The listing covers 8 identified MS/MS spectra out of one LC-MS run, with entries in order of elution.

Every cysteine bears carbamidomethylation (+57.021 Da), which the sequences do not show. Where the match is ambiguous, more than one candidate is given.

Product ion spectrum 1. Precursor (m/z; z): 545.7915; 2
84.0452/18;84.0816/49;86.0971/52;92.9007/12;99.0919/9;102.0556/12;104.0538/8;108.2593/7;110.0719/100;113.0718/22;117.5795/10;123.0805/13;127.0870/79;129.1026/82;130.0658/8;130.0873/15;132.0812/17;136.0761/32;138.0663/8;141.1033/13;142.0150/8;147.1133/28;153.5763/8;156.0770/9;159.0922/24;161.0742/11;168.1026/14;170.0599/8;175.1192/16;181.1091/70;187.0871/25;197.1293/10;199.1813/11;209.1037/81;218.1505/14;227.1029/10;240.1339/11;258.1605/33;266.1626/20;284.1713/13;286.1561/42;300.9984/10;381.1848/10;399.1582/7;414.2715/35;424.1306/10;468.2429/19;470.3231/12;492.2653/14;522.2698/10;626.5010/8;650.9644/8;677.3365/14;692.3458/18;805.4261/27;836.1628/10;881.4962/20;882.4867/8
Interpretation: VWLAEAHHK, fairly confident, 90%
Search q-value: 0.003; Protein match: Uncharacterized protein (NITMOv2_0210, A0A0K2G711); Organism: Nitrospira moscoviensis; Precursor neutral mass: 1089.568 Da
Marked peaks: 84.05 [imm E-H2O]; 84.08 [imm K-NH3]; 86.10 [imm L/I]; 102.06 [imm E]; 110.07 [imm H]; 129.10 [y1-H2O]; 130.09 [y1-NH3]; 147.11 [y1]; 159.09 [imm W]; 258.16 [a2]; 266.16 [y2-H2O]; 284.17 [y2]; 286.16 [b2]; 492.27 [y4]; 692.35 [y6]; 805.43 [y7]

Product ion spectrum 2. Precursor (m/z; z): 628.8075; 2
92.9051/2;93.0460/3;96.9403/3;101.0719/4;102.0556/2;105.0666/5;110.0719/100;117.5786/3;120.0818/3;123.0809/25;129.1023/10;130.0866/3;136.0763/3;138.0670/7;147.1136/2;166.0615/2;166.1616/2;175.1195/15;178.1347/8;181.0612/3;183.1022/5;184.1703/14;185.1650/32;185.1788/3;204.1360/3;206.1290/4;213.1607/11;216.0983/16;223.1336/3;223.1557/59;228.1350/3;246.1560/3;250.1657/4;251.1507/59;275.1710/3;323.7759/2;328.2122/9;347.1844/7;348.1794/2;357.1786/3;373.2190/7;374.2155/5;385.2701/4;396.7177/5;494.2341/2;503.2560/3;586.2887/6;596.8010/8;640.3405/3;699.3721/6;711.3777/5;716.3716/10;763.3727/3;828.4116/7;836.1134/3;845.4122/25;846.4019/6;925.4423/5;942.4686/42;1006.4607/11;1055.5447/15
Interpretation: HLNELM[Oxidation]EQAR, confident, 99%
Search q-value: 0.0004; Protein match: DUF948 domain-containing protein (NITMOv2_3431, A0A0K2GFT8); Organism: Nitrospira moscoviensis; Precursor neutral mass: 1255.600 Da
Marked peaks: 101.07 [imm Q]; 102.06 [imm E]; 110.07 [imm H]; 175.12 [y1]; 223.16 [a2]; 228.14 [int LN]; 246.16 [y2]; 251.15 [b2]; 347.18 [b3-H2O]; 357.18 [int LNE]; 374.22 [y3]; 494.23 [b4]; 503.26 [y4]; 763.37 [y6]; 942.47 [y8-CH4SO]; 1006.46 [y8]; 1055.54 [y9-CH4SO]

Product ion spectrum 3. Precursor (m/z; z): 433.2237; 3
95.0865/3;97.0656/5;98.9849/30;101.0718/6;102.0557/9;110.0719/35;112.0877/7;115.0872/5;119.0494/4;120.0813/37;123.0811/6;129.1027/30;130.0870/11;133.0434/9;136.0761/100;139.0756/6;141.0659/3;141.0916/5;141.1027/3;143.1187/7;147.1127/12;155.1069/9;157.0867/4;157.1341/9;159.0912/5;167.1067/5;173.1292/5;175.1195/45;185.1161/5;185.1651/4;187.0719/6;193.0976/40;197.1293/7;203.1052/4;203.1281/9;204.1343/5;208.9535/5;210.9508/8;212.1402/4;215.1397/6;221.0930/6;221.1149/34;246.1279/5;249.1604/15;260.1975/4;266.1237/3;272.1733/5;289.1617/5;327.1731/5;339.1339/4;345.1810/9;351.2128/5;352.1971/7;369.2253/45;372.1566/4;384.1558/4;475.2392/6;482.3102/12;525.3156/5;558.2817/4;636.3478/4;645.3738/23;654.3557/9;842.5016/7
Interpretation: IADACIEGAHLK, fairly confident, 90%
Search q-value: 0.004; Protein match: Small ribosomal subunit protein uS2 (rpsB, A0A0K2GB56); Organism: Nitrospira moscoviensis; Precursor neutral mass: 1296.649 Da
Marked peaks: 102.06 [imm E]; 110.07 [imm H]; 129.10 [y1-H2O]; 130.09 [y1-NH3]; 133.04 [imm C(cam)]; 147.11 [y1]; 157.13 [a2]; 260.20 [y2]; 525.32 [y5]; 636.35 [y6-H2O]; 654.36 [y6]

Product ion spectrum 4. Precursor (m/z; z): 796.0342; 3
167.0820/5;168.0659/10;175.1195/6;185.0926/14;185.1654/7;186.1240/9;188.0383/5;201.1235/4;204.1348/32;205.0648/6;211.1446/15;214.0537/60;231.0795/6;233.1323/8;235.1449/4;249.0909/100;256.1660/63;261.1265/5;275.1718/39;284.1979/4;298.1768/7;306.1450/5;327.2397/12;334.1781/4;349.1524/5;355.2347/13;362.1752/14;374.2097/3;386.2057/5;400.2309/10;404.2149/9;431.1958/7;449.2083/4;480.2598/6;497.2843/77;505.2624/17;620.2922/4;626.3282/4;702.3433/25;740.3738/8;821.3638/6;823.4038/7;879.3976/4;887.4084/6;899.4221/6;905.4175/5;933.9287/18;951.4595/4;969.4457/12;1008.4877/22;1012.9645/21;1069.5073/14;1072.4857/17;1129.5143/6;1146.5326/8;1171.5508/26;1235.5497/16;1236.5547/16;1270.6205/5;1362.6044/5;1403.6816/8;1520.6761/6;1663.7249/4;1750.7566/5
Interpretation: TM[Oxidation]ISAGGYADTRPVESNDTEAGK, confident, 99%
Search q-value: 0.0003; Protein match: OmpA-like domain-containing protein (NITMOv2_2507, A0A0K2GD97); Organism: Nitrospira moscoviensis; Precursor neutral mass: 2385.081 Da
Marked peaks: 185.09 [b2-CH4SO]; 186.12 [y2-H2O]; 201.12 [int IS]; 204.13 [y2]; 231.08 [b2-H2O]; 233.13 [int M[Oxidation]I-CO]; 249.09 [b2]; 261.13 [int M[Oxidation]I]; 275.17 [y3]; 298.18 [b3-CH4SO]; 334.18 [a3]; 349.15 [int AGGY]; 362.18 [b3]; 386.21 [y4-H2O]; 404.21 [y4]; 431.20 [b4-H2O]; 449.21 [b4]; 505.26 [y5]; 620.29 [y6]; 702.34 [y13²⁺]; 821.36 [y8]; 905.42 [y17²⁺]; 933.93 [y18²⁺]; 969.45 [y19²⁺]; 1012.96 [y20²⁺]; 1069.51 [y21²⁺]; 1146.53 [y11]; 1403.68 [y13]
Probably co-isolated: AALVYGQM[Oxidation]NEPPGAR, charge 2, m/z 795.39; its peaks: 175.12 [y1]; 256.17 [b3]; 355.23 [b4]; 400.23 [y4]; 497.28 [y5]; 626.33 [y6]; 740.37 [y7]; 887.41 [y8]; 1072.49 [y10]; 1235.55 [y11]

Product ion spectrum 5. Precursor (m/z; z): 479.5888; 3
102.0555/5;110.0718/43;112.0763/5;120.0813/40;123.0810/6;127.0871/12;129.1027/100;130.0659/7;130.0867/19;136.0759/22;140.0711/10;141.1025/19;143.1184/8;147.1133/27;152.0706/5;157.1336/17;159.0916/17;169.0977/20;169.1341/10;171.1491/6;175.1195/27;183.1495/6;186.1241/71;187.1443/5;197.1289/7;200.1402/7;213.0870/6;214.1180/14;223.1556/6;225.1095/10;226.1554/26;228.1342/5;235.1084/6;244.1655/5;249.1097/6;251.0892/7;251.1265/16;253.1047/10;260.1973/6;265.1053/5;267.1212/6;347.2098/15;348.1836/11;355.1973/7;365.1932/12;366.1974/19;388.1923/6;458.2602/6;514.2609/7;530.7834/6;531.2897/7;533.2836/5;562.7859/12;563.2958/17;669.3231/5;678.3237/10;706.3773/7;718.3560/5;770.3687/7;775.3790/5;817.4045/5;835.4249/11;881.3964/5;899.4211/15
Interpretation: NVVPKETFDM[Oxidation]IK, confident, 99%
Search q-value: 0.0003; Protein match: Uncharacterized protein (NITMOv2_0954, A0A0K2G8V4); Organism: Nitrospira moscoviensis; Precursor neutral mass: 1435.745 Da
Marked peaks: 102.06 [imm E]; 120.08 [imm F]; 129.10 [y1-H2O]; 130.09 [y1-NH3]; 147.11 [y1]; 186.12 [a2]; 214.12 [b2]; 260.20 [y2]; 355.20 [int PKE]; 458.26 [y4-CH4SO]; 514.26 [y8²⁺]; 530.78 [y9-CH4SO²⁺]; 531.29 [y9-CH4SO²⁺ iso1]; 562.79 [y9²⁺]; 669.32 [y5]; 706.38 [y6-CH4SO]; 770.37 [y6]; 835.42 [y7-CH4SO]; 881.40 [y7-H2O]; 899.42 [y7]

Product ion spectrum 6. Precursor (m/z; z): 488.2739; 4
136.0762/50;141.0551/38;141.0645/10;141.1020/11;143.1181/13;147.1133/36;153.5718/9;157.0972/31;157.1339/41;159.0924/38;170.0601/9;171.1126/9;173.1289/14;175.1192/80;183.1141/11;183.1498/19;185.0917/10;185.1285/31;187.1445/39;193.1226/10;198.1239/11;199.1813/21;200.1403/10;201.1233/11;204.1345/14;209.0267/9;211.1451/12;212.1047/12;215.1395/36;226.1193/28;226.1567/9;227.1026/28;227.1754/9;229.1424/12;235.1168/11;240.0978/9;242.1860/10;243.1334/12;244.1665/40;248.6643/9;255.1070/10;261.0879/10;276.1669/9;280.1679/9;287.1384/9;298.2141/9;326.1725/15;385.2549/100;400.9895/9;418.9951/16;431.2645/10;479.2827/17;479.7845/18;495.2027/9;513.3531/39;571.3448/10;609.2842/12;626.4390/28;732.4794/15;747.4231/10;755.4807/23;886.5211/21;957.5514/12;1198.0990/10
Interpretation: SPQVM[Oxidation]HLALAMELKPLR, confident, 99%
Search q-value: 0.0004; Protein match: PIN domain-containing protein (NITMOv2_3173, A0A0K2GG26); Organism: Nitrospira moscoviensis; Precursor neutral mass: 1949.066 Da
Marked peaks: 157.10 [a2]; 175.12 [y1]; 185.09 [b2]; 248.66 [y4-NH3²⁺]; 298.21 [int LAL]; 385.25 [y3]; 479.28 [y8²⁺]; 479.78 [y8²⁺ iso1]; 513.35 [y4]; 571.34 [y10²⁺]; 609.28 [int PQVM[Oxidation]H]; 626.44 [y5]; 755.48 [y6]; 886.52 [y7]; 957.55 [y8]

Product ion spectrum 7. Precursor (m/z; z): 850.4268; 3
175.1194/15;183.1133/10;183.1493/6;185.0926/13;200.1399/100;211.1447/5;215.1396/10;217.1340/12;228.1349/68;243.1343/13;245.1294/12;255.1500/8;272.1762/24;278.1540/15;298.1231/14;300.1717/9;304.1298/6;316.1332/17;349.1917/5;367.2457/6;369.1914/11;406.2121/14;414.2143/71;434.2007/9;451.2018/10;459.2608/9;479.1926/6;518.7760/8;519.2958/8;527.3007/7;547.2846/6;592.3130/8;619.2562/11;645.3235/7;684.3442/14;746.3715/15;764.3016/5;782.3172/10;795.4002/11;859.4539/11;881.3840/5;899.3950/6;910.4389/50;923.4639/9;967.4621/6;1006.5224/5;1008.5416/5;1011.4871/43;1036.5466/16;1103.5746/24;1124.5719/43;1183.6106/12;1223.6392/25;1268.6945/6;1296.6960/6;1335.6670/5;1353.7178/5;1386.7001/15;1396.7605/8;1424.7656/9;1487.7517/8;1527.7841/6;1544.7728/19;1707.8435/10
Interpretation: NIWIPSMYGTYVITPEHLSGDR, confident, 99%
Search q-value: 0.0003; Protein match: Uncharacterized protein (NITMOv2_0186, A0A0K2G6M7); Organism: Nitrospira moscoviensis; Precursor neutral mass: 2548.259 Da
Marked peaks: 175.12 [y1]; 183.15 [int IP-CO]; 185.09 [int PS]; 200.14 [a2]; 211.14 [int IP]; 215.14 [int IT]; 228.13 [b2]; 272.18 [int IW-CO]; 298.12 [int PSM-H2O]; 300.17 [int IW]; 316.13 [int PSM]; 414.21 [b3]; 434.20 [y4]; 527.30 [b4]; 547.28 [y5]; 684.34 [y6]; 910.44 [y8]; 1011.49 [y9]; 1124.57 [y10]; 1223.64 [y11]; 1386.70 [y12]; 1487.75 [y13]; 1544.77 [y14]; 1707.84 [y15]

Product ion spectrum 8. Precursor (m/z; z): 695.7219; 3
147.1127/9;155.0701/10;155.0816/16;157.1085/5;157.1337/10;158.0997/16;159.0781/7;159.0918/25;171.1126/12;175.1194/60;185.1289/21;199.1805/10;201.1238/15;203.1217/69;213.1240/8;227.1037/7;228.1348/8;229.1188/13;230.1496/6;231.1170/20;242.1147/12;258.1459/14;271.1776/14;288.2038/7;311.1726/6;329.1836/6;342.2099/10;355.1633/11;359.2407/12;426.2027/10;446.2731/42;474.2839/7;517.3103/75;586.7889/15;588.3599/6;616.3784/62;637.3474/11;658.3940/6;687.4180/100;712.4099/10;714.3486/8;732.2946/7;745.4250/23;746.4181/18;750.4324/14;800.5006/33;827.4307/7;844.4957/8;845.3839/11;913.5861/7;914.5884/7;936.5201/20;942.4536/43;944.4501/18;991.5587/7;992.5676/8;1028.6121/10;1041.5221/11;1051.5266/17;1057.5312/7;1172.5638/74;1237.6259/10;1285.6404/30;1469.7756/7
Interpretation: MVDDDRLVIDLLAVASALR, confident, 99%
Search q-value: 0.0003; Protein match: Putative Type IV pili biogenesis protein PilQ (NITMOv2_1246, A0A0K2G9X9); Organism: Nitrospira moscoviensis; Precursor neutral mass: 2084.144 Da
Marked peaks: 157.11 [y1-H2O]; 157.13 [int LA-CO]; 159.08 [int AS]; 171.11 [int AV]; 175.12 [y1]; 185.13 [int LA]; 201.12 [int ID-CO]; 203.12 [a2]; 229.12 [int ID]; 231.12 [b2]; 258.15 [int VAS]; 271.18 [y2-NH3]; 288.20 [y2]; 329.18 [int AVAS]; 359.24 [y3]; 446.27 [y4]; 517.31 [y5]; 586.79 [b10²⁺]; 616.38 [y6]; 687.42 [y7]; 732.29 [b6]; 800.50 [y8]; 845.38 [b7]; 913.59 [y9]; 914.59 [y9 iso1]; 944.45 [b8]; 1028.61 [y10]; 1057.53 [b9]; 1172.56 [b10]; 1285.64 [b11]; 1469.78 [b13]
Probably co-isolated: GPWDWLYLWR, charge 2, m/z 696.35; its peaks: 155.08 [b2]; 474.28 [y3]; 637.35 [y4]; 750.43 [y5]; 1237.63 [y8]

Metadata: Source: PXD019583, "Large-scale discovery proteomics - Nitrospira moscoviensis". Sample from Nitrospira moscoviensis. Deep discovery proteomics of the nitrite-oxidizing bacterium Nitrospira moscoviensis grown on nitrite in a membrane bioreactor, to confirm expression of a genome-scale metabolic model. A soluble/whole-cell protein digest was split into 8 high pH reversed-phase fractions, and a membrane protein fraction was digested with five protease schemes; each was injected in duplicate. Sample details: strain: M-1; genome: NZ_CP011801.1; material: cells; medium: NOB mineral salts medium with nitrite; setting: membrane bioreactor, steady state; extract: membrane protein fraction (DDM solubilised). Protease: trypsin. Instrument of acquisition: Q Exactive.